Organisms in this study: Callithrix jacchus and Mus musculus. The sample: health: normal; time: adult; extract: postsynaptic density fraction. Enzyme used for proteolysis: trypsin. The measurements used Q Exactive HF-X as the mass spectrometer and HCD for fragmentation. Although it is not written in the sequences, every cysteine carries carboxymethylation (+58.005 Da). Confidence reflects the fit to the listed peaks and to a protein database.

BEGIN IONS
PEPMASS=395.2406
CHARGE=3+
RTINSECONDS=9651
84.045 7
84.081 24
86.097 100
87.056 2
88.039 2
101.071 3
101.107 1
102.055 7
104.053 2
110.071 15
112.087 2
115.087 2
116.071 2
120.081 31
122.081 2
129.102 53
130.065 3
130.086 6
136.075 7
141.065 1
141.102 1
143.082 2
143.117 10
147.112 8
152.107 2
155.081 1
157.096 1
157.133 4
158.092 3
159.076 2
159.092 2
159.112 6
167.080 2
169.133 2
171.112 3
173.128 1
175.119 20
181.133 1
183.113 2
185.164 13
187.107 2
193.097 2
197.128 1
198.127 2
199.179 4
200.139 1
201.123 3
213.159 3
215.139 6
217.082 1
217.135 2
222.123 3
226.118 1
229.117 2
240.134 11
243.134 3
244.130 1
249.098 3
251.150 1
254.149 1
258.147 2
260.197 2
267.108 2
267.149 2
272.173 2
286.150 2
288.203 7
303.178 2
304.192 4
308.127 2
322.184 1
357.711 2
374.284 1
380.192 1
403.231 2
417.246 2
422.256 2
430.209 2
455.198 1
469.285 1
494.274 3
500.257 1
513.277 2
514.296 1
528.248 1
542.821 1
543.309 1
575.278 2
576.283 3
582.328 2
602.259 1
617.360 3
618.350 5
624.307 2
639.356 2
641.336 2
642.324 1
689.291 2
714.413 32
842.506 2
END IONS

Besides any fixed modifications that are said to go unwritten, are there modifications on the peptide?
Negative.

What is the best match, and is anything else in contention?
VLEKPSLELR (confidence 99%)

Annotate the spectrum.
E-18 immonium = 84.045, K-17 immonium = 84.081, L/I immonium = 86.097, K immonium = 101.107, E immonium = 102.055, R-17 immonium = 112.087, y_1-17 = 158.092, y_1 = 175.119, a_2 = 185.164, b_2 = 213.159, y_2 = 288.203, y_6(2+) = 357.711, y_3 = 417.246, y_9(2+) = 542.821, y_5 = 617.360, y_6 = 714.413, y_7 = 842.506

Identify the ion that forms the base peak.
The peak at m/z 86.097 is L/I immonium: the immonium ion of leucine or isoleucine.

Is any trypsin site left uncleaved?
No, none.

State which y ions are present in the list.
y1, y2, y3, y5, y6, y7 and y9.

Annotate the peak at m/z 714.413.
For m/z 714.413, the assignment is y_6: the last 6 residues (PSLELR), charge 1+.